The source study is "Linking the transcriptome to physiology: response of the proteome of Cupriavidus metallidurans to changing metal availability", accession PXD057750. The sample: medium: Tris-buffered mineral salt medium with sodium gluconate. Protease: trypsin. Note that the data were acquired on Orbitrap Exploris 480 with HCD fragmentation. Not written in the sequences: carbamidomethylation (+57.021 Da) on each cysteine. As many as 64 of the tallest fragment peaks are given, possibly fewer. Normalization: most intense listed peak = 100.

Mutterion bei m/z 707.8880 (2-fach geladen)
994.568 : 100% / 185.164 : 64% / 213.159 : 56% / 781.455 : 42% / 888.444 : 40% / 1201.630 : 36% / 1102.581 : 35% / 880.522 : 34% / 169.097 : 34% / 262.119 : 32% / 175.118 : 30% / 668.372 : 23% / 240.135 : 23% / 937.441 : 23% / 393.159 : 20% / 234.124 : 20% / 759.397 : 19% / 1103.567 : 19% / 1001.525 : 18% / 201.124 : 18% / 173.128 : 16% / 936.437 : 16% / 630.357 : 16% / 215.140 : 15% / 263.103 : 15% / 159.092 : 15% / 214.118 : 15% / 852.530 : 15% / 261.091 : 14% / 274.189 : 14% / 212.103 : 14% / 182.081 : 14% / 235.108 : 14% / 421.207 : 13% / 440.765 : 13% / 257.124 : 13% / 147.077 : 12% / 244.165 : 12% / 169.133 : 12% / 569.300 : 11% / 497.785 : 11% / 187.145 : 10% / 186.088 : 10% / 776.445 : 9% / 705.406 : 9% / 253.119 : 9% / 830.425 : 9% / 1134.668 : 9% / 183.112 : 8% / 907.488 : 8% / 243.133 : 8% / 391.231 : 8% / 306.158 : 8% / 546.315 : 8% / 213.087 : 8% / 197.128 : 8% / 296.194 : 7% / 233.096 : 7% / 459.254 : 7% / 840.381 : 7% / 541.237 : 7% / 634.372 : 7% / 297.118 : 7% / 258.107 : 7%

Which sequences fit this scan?
SIRPDVIVNPAAY
Reliability: secure

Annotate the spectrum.
173.128: a2 | 182.081: y1 | 183.112: b2-H2O | 201.124: b2 | 235.108: y2-H2O | 240.135: internal-PAA | 253.119: y2 | 391.231: b7++ | 421.207: y4 | 440.765: b8++ | 497.785: b9++ | 546.315: b10++ | 569.300: b5 | 668.372: b6 | 781.455: b7 | 852.530: a8 | 880.522: b8 | 994.568: b9

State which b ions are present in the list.
b2, b5, b6, b7, b8, b9 and b10.

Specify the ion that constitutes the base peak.
What appears at m/z 994.568 is b9, namely the first 9 residues (SIRPDVIVN), charge 1+.